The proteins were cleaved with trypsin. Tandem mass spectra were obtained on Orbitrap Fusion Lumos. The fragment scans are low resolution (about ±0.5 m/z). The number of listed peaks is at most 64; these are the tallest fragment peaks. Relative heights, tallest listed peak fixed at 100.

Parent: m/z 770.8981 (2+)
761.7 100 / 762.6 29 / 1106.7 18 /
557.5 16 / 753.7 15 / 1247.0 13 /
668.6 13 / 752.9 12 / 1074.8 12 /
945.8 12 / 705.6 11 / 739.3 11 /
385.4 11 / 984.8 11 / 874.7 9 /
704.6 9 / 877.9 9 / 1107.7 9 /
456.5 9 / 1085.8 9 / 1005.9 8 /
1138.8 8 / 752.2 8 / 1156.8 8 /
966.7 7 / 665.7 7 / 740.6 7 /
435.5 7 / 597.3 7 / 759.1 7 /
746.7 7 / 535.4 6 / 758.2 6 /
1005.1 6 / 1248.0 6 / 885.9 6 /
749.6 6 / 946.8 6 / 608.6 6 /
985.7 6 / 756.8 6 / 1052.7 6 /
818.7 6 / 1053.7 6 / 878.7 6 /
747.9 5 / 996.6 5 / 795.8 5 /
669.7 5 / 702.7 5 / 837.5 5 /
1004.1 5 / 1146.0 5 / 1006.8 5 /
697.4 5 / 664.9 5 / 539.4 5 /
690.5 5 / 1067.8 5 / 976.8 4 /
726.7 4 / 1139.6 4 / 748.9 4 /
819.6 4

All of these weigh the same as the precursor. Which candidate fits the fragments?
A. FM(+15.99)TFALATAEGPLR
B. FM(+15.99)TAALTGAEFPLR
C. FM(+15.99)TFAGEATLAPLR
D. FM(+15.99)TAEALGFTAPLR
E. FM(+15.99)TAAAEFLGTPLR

Final answer: D, FM(+15.99)TAEALGFTAPLR.

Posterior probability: 0.99
Marked peaks: 385.4 (y3) | 456.5 (y4) | 557.5 (y5) | 704.6 (y6) | 761.7 (y7) | 874.7 (y8) | 945.8 (y9) | 1074.8 (y10) | 1146.0 (y11) | 1247.0 (y12) | 1085.8 (b10) | 1156.8 (b11) | 966.7 (b9-H2O) | 1138.8 (b11-H2O) | 762.6 (y7 isotope) | 946.8 (y9 isotope) | 1139.6 (b11-H2O isotope) | 1248.0 (y12 isotope)